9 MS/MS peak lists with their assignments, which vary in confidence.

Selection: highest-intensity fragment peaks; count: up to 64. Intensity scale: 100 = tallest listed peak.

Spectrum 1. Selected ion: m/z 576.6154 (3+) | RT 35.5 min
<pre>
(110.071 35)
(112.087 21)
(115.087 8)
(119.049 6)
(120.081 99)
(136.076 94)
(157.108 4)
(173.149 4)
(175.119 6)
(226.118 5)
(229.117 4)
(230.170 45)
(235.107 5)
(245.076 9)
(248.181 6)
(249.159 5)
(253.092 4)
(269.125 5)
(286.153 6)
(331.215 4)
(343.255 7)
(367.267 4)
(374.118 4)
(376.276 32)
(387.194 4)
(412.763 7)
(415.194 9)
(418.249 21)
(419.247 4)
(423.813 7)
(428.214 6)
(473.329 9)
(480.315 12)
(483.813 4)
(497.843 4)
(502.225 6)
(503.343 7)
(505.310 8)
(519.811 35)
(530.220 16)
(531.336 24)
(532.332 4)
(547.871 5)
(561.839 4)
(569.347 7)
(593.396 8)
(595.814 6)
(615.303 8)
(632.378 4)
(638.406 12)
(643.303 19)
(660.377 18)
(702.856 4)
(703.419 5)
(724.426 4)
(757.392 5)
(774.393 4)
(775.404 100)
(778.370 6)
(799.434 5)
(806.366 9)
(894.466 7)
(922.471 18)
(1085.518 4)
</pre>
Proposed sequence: [+229.1629]-TSLEDFYLDEE[-18.0106]R
Certainty: 85%
Could also be: another sequence or form (15%)
Peaks accounted for:
mz,ion
112.087,immonium R-NH3
120.081,immonium F
136.076,immonium Y
157.108,y1-H2O
175.119,y1
229.117,int. LD
230.170,tag ion
245.076,int. ED
269.125,y2-NH3
286.153,y2
331.215,b1
415.194,y3
418.249,b2
503.343,a3
530.220,y4
531.336,b3
632.378,a4
643.303,y5
660.377,b4
757.392,b5-H2O
775.404,b5
806.366,y6
922.471,b6

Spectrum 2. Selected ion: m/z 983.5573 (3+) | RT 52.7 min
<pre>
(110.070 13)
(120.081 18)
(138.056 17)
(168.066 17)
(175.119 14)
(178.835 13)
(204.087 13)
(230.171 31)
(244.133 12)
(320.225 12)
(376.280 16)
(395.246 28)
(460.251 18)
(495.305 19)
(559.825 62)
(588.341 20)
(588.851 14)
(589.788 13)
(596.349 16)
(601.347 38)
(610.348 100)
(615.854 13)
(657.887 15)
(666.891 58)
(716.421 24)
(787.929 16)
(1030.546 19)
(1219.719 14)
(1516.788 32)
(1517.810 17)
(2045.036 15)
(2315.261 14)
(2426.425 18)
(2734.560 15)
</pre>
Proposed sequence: [+229.1629]-K[+229.1629]SDVTETLVSGTQLSQLIEGLDR isolated at M+1
Certainty: 90%
Peaks accounted for:
mz,ion
175.119,y1
230.171,tag ion
395.246,b3++
460.251,y4
495.305,b5++
559.825,b6++
601.347,b7-H2O++
610.348,b7++
657.887,b8-H2O++
666.891,b8++
716.421,b9++
1030.546,y9
1516.788,y14

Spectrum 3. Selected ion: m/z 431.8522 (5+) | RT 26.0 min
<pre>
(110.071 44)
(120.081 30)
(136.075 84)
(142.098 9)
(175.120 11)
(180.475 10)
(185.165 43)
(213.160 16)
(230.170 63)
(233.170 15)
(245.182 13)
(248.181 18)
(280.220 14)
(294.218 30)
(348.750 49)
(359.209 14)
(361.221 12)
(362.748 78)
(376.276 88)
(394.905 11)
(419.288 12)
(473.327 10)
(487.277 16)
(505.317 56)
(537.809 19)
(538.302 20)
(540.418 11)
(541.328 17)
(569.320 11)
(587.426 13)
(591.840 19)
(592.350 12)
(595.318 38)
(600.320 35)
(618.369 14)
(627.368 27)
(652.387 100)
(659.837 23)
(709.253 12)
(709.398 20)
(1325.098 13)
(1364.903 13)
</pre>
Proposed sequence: [+229.1629]-K[+229.1629]HLEDTAYLVEK[+229.1629] with a sodium ion in place of a proton (+21.982 Da) (unlocalised)
Certainty: 90%
Peaks accounted for:
mz,ion
110.071,immonium H
136.075,immonium Y
185.165,int. LV-CO
213.160,int. LV
230.170,tag ion
294.218,b1++
361.221,b5+++
362.748,b2++
376.276,y1
394.905,b6+++
419.288,b3++
487.277,y6++
537.809,y7++
541.328,b5++
587.426,b1
591.840,b6++
595.318,y8++
618.369,b7-H2O++
627.368,b7++
659.837,y9++

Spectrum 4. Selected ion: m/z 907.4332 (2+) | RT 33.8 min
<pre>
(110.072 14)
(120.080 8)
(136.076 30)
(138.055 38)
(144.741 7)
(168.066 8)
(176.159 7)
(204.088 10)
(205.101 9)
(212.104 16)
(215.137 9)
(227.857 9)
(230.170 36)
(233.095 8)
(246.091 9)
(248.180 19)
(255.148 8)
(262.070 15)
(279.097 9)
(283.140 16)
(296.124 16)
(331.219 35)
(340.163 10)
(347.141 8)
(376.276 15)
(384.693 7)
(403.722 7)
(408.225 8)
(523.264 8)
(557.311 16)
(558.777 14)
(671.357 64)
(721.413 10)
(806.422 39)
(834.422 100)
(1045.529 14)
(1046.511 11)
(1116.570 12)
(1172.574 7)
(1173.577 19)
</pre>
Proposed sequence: [+229.1629]-TPENYPNAGLTMNY
Certainty: 99%
Peaks accounted for:
mz,ion
136.076,immonium Y
205.101,int. TM-CO
212.104,int. PN
215.137,int. LT
230.170,tag ion
233.095,int. TM
246.091,int. MN
279.097,y2-NH3
283.140,int. PNA
296.124,y2
331.219,b1
340.163,int. PNAG
347.141,int. TMN
557.311,b3
671.357,b4
806.422,a5
834.422,b5
1173.577,b9

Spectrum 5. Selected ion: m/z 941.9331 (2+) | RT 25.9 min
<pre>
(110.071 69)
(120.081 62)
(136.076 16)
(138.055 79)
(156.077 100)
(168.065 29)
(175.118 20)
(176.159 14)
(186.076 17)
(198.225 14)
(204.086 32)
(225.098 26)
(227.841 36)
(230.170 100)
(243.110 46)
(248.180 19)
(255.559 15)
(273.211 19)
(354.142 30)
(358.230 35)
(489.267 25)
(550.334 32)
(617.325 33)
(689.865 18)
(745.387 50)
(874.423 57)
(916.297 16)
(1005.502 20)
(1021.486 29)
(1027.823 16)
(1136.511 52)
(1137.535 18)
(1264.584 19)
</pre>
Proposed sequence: [+229.1629]-QMQQEFDQTFQSH
Certainty: 99%
Peaks accounted for:
mz,ion
110.071,immonium H
120.081,immonium F
156.077,y1
225.098,y2-H2O
230.170,tag ion
243.110,y2
354.142,y3-NH3
358.230,b1
489.267,b2
617.325,b3
745.387,b4
874.423,b5
1021.486,b6
1136.511,b7
1264.584,b8

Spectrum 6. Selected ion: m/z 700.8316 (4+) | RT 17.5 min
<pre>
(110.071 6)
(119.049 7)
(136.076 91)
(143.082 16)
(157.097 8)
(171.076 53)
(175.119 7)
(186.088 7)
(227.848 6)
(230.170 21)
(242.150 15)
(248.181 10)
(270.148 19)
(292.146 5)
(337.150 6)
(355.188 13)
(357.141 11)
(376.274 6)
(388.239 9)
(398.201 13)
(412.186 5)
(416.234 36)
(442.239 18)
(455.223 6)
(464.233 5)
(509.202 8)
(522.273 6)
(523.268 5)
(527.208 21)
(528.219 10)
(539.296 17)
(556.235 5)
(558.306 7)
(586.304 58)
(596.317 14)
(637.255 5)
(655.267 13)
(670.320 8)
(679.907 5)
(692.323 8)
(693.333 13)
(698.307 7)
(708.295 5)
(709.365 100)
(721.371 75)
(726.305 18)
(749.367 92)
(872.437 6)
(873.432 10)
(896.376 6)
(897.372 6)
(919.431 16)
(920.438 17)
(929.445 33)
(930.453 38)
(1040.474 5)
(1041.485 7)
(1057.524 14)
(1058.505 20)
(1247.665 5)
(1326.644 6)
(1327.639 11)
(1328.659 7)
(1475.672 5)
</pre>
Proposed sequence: [+229.1629]-GEP[+15.9949]GYP[+15.9949]GPSGDAGAP[+15.9949]GVQGYP[+15.9949]GPP[+15.9949]GPR
Certainty: 65%
Could also be: another sequence or form (35%)
Peaks accounted for:
mz,ion
136.076,immonium Y
143.082,int. P[+15.9949]G-CO
157.097,int. GV
171.076,int. P[+15.9949]G
175.119,y1
186.088,int. QG
230.170,tag ion
270.148,y5++
355.188,y7++
357.141,int. PSGD
388.239,a2
398.201,int. P[+15.9949]GVQ
416.234,b2
442.239,y4
455.223,int. P[+15.9949]GVQG
522.273,y5-NH3
527.208,int. P[+15.9949]GPSGD
539.296,y5
558.306,a4
586.304,b4
596.317,y6
692.323,y7-NH3
709.365,y7
721.371,a5
749.367,b5
872.437,y8
919.431,b7
920.438,b7 isotope
929.445,y9
930.453,y9 isotope
1040.474,y10-NH3
1057.524,y10
1326.644,y13

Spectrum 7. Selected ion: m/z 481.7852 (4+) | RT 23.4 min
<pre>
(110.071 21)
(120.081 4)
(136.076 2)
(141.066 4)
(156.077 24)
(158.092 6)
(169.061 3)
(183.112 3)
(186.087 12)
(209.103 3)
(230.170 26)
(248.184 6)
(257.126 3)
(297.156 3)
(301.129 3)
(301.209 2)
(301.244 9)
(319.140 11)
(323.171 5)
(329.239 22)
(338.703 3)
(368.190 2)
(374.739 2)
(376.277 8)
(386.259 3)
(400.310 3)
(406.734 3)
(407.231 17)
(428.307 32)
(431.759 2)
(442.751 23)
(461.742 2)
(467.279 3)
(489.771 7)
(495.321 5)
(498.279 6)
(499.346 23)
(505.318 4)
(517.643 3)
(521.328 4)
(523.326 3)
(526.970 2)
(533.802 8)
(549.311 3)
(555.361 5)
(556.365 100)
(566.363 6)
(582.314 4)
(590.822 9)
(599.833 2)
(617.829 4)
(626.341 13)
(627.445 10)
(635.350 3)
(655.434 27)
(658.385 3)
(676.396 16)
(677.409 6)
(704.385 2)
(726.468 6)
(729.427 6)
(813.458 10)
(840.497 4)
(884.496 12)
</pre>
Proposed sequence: no confident match

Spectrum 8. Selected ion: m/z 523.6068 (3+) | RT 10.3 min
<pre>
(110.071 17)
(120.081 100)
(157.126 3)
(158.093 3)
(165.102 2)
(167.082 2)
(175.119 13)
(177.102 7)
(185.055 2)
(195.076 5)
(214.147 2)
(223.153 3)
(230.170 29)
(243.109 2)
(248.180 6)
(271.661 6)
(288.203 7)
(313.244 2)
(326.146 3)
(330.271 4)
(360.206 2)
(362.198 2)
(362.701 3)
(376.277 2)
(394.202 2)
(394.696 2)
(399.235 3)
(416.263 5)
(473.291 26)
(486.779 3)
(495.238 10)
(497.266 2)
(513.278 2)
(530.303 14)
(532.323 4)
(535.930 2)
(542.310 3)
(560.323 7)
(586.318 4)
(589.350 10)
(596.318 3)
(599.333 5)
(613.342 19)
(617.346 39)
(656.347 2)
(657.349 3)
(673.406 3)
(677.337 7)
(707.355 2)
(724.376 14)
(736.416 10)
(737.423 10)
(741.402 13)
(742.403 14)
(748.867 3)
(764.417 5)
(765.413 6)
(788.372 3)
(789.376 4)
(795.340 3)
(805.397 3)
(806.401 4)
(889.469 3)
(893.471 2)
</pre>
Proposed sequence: K[+229.1629]DSGFQM[+15.9949]NQLR
Certainty: 95%
Could also be: [+229.1629]-KDSGFQM[+15.9949]NQLR (5%)
The peaks do not settle the modification site.
Peaks accounted for under the best match:
mz,ion
120.081,immonium F
158.093,y1-NH3
175.119,y1
230.170,tag ion
243.109,int. NQ
271.661,b3-H2O++
288.203,y2
330.271,a1
399.235,y3-NH3
416.263,y3
473.291,b2
513.278,y4-NH3
530.303,y4
532.323,a3
542.310,b3-H2O
560.323,b3
589.350,a4
599.333,b4-H2O
613.342,y5-CH4SO
617.346,b4
677.337,y5
736.416,a5
741.402,y6-CH4SO
764.417,b5
788.372,y6-NH3
805.397,y6

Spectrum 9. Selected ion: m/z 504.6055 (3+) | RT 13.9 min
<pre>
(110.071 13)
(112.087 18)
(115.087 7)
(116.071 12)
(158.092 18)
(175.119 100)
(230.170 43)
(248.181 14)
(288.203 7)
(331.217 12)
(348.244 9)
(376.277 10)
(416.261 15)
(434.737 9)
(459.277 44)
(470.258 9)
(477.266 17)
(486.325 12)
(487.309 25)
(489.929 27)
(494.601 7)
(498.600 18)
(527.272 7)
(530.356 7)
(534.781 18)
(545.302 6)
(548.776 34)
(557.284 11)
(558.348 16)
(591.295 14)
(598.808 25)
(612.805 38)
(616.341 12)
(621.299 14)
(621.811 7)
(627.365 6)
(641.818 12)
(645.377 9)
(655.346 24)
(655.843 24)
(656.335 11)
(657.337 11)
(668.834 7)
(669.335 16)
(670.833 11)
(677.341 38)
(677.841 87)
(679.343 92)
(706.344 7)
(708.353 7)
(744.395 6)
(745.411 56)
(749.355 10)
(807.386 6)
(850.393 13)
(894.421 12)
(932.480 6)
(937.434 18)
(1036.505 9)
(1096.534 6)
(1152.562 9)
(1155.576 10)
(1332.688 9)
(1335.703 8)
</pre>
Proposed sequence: no reliable match

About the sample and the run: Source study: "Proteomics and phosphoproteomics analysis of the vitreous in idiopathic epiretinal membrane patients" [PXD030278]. Species of origin: Homo sapiens. Conditions of this sample: material: vitreous humor. Protein digestion was performed with trypsin. Instrument: Orbitrap Exploris 480; fragmentation: HCD.